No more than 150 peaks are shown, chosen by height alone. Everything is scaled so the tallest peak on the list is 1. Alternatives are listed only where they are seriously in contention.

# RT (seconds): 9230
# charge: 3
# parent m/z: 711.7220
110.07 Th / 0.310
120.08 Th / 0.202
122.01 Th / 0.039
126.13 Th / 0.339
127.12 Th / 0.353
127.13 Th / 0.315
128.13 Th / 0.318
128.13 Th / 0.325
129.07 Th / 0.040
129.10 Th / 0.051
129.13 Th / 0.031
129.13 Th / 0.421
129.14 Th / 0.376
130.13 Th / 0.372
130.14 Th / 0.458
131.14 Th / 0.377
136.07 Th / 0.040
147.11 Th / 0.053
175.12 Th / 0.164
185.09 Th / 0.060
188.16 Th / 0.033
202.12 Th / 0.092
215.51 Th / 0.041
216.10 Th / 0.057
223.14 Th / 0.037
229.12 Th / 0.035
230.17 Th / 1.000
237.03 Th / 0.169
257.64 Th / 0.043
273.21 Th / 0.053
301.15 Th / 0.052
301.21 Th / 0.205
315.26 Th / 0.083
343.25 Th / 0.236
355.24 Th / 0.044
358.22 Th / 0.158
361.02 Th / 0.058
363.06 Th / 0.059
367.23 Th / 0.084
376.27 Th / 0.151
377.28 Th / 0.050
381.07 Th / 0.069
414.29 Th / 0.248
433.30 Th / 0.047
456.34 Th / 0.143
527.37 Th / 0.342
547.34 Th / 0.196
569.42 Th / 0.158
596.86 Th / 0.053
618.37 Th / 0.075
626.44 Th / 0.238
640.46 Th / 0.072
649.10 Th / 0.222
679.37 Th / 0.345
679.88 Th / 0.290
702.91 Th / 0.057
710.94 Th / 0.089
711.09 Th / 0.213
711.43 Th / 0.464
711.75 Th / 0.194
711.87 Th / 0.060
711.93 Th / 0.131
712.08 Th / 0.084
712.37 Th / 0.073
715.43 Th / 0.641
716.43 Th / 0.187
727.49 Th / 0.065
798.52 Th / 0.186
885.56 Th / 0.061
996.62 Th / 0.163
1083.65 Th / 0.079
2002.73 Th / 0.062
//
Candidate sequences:
  [TMT6plex]-ALLVTASQC[Methylthio]QQPAGNK[TMT6plex] [confident, 99%]
Molecular formula: C85[13C]8H159N23[15N]2O27S2; Mass error: -2.2 ppm; Explained intensity: 59%; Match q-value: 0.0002; Protein: Adenylyl cyclase-associated protein 1 (Cap1, Q08163); Organism: Rattus norvegicus; Precursor neutral mass: 2132.144 Da; Order taken from the database: Q8-Q11, G14-N15
What each peak is:
126.13 → tag reporter
127.12 → tag reporter
127.13 → tag reporter
128.13 → tag reporter
128.13 → tag reporter
129.13 → tag reporter
129.13 → tag reporter
129.14 → tag reporter
130.13 → tag reporter
130.14 → tag reporter
131.14 → tag reporter
230.17 → tag ion
273.21 → a1
301.21 → b1
358.22 → y5^2+
376.27 → y1
377.28 → y1 13C
414.29 → b2
527.37 → b3
547.34 → y3
618.37 → y4
626.44 → b4
715.43 → y5
716.43 → y5 13C
727.49 → b5
798.52 → b6
885.56 → b7

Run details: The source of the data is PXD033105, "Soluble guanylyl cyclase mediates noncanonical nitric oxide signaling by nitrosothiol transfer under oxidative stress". Species listed for the study: Mus musculus and Rattus norvegicus. For digestion, trypsin was used. The instrument in this experiment was Q Exactive HF.